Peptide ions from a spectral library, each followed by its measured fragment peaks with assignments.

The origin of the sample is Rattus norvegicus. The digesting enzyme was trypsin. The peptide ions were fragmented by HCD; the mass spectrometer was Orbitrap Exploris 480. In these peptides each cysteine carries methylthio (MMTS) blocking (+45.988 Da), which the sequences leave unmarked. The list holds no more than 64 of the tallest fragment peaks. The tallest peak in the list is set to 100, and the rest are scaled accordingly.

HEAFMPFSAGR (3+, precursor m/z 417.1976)
110.071 -> 44 imm(H)
112.087 -> 3 imm(R-NH3)
120.081 -> 24 imm(F)
129.103 -> 8
130.087 -> 3
147.113 -> 7
158.092 -> 8 y1-NH3
159.076 -> 3 int. SA
159.092 -> 5
169.133 -> 7
175.119 -> 20 y1
200.142 -> 3
201.088 -> 3 int. EA
215.114 -> 9 y2-NH3
217.134 -> 28 int. PF-CO
221.102 -> 2
229.112 -> 3
232.140 -> 6 y2
235.107 -> 3 int. FS
239.113 -> 4 a2
245.129 -> 8 int. PF
249.098 -> 3 b2-H2O
255.149 -> 3
267.109 -> 33 b2
272.175 -> 3
286.118 -> 3
286.152 -> 4 y3-NH3
288.202 -> 10
293.077 -> 2
294.181 -> 3
296.109 -> 4
303.178 -> 19 y3
308.663 -> 6 y6-H2O 2+
317.669 -> 34 y6 2+
320.135 -> 16 b3-H2O
332.159 -> 4 int. PFS
338.146 -> 35 b3
348.154 -> 4 b6-H2O 2+
349.138 -> 3
373.184 -> 4 y4-NH3
385.664 -> 9
390.209 -> 100 y4
396.550 -> 3
399.234 -> 4
401.196 -> 3
457.219 -> 26 a4
467.203 -> 3 b4-H2O
469.181 -> 3
476.257 -> 5
485.214 -> 96 b4
494.260 -> 3
519.268 -> 6 y5-H2O
537.278 -> 71 y5
540.260 -> 10
545.218 -> 3
574.198 -> 4
588.267 -> 11
606.358 -> 3
607.349 -> 3
616.251 -> 65 b5
618.265 -> 5
634.330 -> 86 y6
697.267 -> 4
755.390 -> 5
How sure: very high, 99%